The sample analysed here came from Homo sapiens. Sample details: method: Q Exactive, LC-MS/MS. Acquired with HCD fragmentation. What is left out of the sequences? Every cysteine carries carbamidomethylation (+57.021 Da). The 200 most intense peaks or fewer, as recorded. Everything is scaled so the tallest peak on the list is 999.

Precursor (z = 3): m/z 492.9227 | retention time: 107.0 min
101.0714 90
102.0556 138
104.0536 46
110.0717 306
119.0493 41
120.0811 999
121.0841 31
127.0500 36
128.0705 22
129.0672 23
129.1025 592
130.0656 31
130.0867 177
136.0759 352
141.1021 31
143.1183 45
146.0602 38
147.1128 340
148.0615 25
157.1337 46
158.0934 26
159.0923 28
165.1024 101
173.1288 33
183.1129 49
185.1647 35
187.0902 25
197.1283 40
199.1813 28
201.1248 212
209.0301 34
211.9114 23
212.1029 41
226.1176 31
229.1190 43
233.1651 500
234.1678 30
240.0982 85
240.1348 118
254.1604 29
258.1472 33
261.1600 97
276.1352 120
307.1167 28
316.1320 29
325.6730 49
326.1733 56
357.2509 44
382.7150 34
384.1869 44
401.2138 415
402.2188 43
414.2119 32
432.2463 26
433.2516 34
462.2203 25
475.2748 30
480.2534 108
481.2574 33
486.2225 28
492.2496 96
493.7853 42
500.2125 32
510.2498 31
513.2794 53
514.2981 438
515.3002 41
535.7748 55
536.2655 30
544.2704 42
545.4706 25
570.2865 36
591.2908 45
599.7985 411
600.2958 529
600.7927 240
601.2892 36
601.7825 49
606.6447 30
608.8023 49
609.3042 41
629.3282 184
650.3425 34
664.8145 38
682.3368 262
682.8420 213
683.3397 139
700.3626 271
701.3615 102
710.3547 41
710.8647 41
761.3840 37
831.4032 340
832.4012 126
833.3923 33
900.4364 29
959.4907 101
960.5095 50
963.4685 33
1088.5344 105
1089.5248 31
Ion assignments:
m/z 148.0615: y1 +E
m/z 401.2138: y3 +PR
m/z 514.2981: y4 +L
m/z 629.3282: y5 +D
m/z 700.3626: y6 +A
m/z 831.4032: y7 +M
m/z 959.4907: y8 +K
m/z 480.2534: y8 2+
m/z 1088.5344: y9 +E
m/z 608.8023: y10 2+ +Q
m/z 682.3368: y11 2+ +F
m/z 261.1600: b2 +LF
m/z 963.4685: b8
m/z 384.1869: y3-NH3
m/z 535.7748: y9-H2O 2+
m/z 536.2655: y9-NH3 2+
m/z 599.7985: y10-H2O 2+
m/z 600.2958: y10-NH3 2+
m/z 233.1651: a2
m/z 201.1248: int. DL-CO
m/z 229.1190: int. DL
m/z 240.1348: int. EK-H2O
m/z 254.1604: int. PR
m/z 258.1472: int. EK
m/z 276.1352: int. FQ
m/z 326.1733: int. DLP
m/z 101.0714: imm(Q)
m/z 102.0556: imm(E)
m/z 104.0536: imm(M)
m/z 120.0811: imm(F)
m/z 121.0841: imm(F) M+1
m/z 234.1678: a2 M+1
m/z 402.2188: y3 M+1
m/z 515.3002: y4 M+1
m/z 600.7927: y10-NH3 2+ M+1
m/z 601.2892: y10-NH3 2+ M+2
m/z 609.3042: y10 2+ M+1
m/z 682.8420: y11 2+ M+1
m/z 683.3397: y11 2+ M+2
m/z 701.3615: y6 M+1
m/z 832.4012: y7 M+1
Likeliest peptide: LFQEKMADLPRE
Conf.: high
Theoretical neutral mass: 1475.7442 Da; Precursor error: +1.4 ppm; Explained intensity: 64%; Protein match: Sulfotransferase 2A1 (SULT2A1, Q06520); Organism: Homo sapiens; Measured neutral mass: 1475.746 Da; Residues the ladder does not order: P10-R11